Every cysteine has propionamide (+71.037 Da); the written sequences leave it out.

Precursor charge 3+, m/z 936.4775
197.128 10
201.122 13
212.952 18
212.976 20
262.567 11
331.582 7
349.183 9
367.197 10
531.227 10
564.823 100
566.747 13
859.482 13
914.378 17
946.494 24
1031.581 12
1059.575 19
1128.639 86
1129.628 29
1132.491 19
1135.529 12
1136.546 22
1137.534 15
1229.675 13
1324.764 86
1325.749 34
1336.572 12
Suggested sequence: GPAGSGGSEDVFAFGFPVPPFLLELGSR [about even]
Assigned peaks: y9 = 1031.581, y10 = 1128.639, y10++ = 564.823, y12 = 1324.764, b11 = 914.378, b13 = 1132.491, b15 = 1336.572, internal PV = 197.128

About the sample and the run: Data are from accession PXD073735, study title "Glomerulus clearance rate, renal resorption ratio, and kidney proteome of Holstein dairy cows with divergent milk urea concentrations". Organism of origin: Bos taurus. Sample details: strain: German Holstein; material: kidney cortex and medulla; medium: total mixed ration, 15% crude protein. Proteins were digested with trypsin. MS used: Q Exactive HF.